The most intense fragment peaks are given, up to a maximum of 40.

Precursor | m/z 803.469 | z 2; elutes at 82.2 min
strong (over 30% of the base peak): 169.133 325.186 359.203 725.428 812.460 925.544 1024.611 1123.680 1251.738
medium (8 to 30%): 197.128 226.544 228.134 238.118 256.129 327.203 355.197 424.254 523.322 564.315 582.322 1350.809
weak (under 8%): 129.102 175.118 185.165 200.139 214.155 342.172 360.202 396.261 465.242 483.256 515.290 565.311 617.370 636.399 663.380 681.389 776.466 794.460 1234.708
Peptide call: GTPVQVVLSPLGVPSR [99%]
Chemical formula: C72H124N20O21 | Calculated monoisotopic mass: 1604.9250 Da | Matched intensity: 92% | Backbone bonds with an ion: 10 of 15 | Precursor neutral mass: 1604.923 Da | Peptide ends: one end was not made by the enzyme
Peak labels:
- PV-CO internal, 169.133
- y1, 175.118
- PV internal, 197.128
- a3, 228.134
- b3-H2O, 238.118
- b3, 256.129
- PVQ internal, 325.186
- a4, 327.203
- b4, 355.197
- y3, 359.203
- PVQV internal, 424.254
- b5-H2O, 465.242
- b5, 483.256
- y5, 515.290
- PVQVV internal, 523.322
- b6-H2O, 564.315
- b6, 582.322
- y12-H2O++, 617.370
- b7-H2O, 663.380
- b7, 681.389
- y7, 725.428
- b8-H2O, 776.466
- prec-H2O++, 794.460
- y8, 812.460
- y9, 925.544
- y10, 1024.611
- y11, 1123.680
- y12-NH3, 1234.708
- y12, 1251.738
- y13, 1350.809

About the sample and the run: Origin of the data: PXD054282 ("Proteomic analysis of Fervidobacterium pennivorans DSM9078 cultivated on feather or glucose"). The sample is from Fervidobacterium pennivorans DSM 9078. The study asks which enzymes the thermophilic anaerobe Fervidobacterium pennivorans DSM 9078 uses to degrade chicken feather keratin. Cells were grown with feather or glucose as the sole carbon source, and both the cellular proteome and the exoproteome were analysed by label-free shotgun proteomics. Sample conditions: strain: DSM 9078; genome: CP003260. Proteins were proteolysed with trypsin. Data were collected on Orbitrap Exploris 480.